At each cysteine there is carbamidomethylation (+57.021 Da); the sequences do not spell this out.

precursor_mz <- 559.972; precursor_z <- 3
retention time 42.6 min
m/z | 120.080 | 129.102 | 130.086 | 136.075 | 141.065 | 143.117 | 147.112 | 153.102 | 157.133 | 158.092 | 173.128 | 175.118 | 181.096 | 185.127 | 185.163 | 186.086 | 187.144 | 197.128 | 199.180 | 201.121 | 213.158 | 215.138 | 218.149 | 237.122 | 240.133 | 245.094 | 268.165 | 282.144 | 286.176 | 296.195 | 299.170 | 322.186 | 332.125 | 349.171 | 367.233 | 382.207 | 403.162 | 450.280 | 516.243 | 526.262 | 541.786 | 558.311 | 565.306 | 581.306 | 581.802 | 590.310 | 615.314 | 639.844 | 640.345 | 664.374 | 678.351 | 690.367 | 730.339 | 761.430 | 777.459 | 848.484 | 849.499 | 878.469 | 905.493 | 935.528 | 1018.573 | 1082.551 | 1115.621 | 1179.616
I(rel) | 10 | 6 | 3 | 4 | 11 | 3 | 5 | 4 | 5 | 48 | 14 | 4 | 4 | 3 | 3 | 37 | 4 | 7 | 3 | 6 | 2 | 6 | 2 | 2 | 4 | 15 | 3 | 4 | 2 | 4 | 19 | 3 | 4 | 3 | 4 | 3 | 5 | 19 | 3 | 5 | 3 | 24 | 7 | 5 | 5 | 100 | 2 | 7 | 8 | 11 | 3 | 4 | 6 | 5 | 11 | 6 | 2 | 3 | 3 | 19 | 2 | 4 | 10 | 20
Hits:
- NAITVPM(ox)SALVDFRK	very strong, 99%
Formula: C74H124N20O22S
Monoisotopic mass: 1676.8920 Da
Intensity explained: 84%
Cleavages seen: 11 of 14
Taxon: Caenorhabditis elegans
Measured neutral mass: 1676.894 Da
Residues whose order the peaks leave open: N1-A2, S8-A9, F13-R14
Fragment annotation: Imm-F at 120.080, y1-H2O at 129.102, y1-NH3 at 130.086, y1 at 147.112, internal-AI-CO at 157.133, a2 at 158.092, internal-TV-CO at 173.128, internal-AI at 185.127, internal-LV-CO at 185.163, b2 at 186.086, internal-IT-CO at 187.144, internal-VP at 197.128, internal-TV at 201.121, internal-LV at 213.158, internal-IT at 215.138, internal-PM(ox) at 245.094, internal-AIT-H2O at 268.165, b3-NH3 at 282.144, internal-AIT at 286.176, b3 at 299.170, internal-PM(ox)S at 332.125, b4-H2O at 382.207, internal-PM(ox)SA at 403.162, y3 at 450.280, internal-PM(ox)SAL at 516.243, y9(2+) at 541.786, y10-CH4SO(2+) at 558.311, y4 at 565.306, y10-H2O(2+) at 581.306, y10-NH3(2+) at 581.802, y10(2+) at 590.310, internal-PM(ox)SALV at 615.314, y11(2+) at 639.844, y11(2+) isotope at 640.345, y5 at 664.374, y12(2+) at 690.367, y6 at 777.459, y8 at 935.528, y9 at 1082.551, y10-CH4SO at 1115.621, y10 at 1179.616

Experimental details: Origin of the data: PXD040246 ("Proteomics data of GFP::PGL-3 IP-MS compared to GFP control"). Organism(s): Caenorhabditis elegans. Conditions of this sample: material: embryos; treatment: heat stress (26 °C); extract: GFP-Trap immunoprecipitation. Digestion enzyme: trypsin. MS2 spectra: HCD, acquired on Orbitrap Exploris 480.